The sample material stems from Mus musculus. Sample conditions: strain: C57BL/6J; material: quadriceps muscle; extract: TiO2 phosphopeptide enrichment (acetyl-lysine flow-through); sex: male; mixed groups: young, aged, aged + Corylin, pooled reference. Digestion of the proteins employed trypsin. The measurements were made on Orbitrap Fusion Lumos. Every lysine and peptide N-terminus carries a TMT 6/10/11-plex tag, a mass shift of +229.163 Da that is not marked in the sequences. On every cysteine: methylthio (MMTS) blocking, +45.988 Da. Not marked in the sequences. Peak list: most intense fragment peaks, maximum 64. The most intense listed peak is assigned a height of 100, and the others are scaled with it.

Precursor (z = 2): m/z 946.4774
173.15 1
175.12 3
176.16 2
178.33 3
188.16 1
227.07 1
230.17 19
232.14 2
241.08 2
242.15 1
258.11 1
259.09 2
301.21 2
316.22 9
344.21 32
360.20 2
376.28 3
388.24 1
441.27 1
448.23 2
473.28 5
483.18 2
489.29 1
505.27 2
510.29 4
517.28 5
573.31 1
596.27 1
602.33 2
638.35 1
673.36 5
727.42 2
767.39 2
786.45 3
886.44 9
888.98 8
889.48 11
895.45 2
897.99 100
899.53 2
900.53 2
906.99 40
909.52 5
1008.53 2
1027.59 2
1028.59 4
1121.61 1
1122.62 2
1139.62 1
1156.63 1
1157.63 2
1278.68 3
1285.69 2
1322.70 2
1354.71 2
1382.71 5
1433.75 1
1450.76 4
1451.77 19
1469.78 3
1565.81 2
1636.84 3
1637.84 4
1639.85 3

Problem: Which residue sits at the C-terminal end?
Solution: Arginine (R).

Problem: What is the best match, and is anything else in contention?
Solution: NPS(ph)QEQLIAELQGR - confident, 99%

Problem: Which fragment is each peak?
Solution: 175.12 y1 | 230.17 whole tag | 232.14 y2 | 316.22 a1 | 344.21 b1 | 360.20 y3 | 441.27 b2 | 473.28 y4 | 510.29 b3-H3PO4 | 602.33 y5 | 638.35 b4-H3PO4 | 673.36 y6 | 767.39 b5-H3PO4 | 786.45 y7 | 895.45 b6-H3PO4 | 899.53 y8 | 900.53 y8 13C | 1008.53 b7-H3PO4 | 1027.59 y9 | 1121.61 b8-H3PO4 | 1156.63 y10 | 1450.76 y13-H3PO4

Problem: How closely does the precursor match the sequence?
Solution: By calculation the m/z is 946.4774, which means an error of -0.1 ppm.

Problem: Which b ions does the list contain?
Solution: b1 and b2.